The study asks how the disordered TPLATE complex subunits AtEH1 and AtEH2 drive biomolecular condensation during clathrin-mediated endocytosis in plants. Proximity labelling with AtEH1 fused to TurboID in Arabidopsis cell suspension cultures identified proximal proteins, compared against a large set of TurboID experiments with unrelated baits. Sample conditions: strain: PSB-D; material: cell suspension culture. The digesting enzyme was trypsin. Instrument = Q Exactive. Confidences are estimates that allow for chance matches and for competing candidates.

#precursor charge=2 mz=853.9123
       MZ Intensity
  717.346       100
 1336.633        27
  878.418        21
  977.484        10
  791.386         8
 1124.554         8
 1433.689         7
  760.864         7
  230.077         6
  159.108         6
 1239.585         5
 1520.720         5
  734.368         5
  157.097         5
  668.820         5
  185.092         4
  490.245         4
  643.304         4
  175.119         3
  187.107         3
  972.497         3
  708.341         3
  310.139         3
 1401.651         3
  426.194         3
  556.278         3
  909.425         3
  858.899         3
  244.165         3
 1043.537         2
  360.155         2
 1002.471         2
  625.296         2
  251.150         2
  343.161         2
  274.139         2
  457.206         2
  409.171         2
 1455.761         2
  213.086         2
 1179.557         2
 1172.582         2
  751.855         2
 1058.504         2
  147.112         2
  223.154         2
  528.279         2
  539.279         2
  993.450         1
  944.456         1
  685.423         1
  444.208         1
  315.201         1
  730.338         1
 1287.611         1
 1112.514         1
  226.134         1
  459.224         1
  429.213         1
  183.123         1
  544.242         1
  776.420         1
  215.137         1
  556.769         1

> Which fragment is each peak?
175.119 [y1]; 490.245 [y4]; 734.368 [y6]; 791.386 [y7]; 878.418 [y8]; 977.484 [y9]; 1124.554 [y10]; 1239.585 [y11]; 1336.633 [y12]; 668.820 [y12 2+]; 1433.689 [y13]; 717.346 [y13 2+]; 1520.720 [y14]; 760.864 [y14 2+]; 187.107 [b2]; 274.139 [b3]; 730.338 [b7]; 708.341 [y13-H2O 2+]; 751.855 [y14-H2O 2+]; 157.097 [internal SP-CO]; 185.092 [internal SP]; 213.086 [internal PD]; 310.139 [internal PPD]; 360.155 [internal PDF]; 429.213 [internal PFPS]; 457.206 [internal PPDF]; 459.224 [internal PDFV]; 556.278 [internal PPDFV]; 643.304 [internal PPDFVS]

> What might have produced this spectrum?
SVSPPDFVSGPFPSMR
Probability correct: 99%

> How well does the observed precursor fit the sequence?
Expected m/z 853.9140; deviation -2.0 ppm.

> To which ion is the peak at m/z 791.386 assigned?
You are looking at y7 at m/z 791.386, which corresponds to the last 7 residues (GPFPSMR), charge 1+.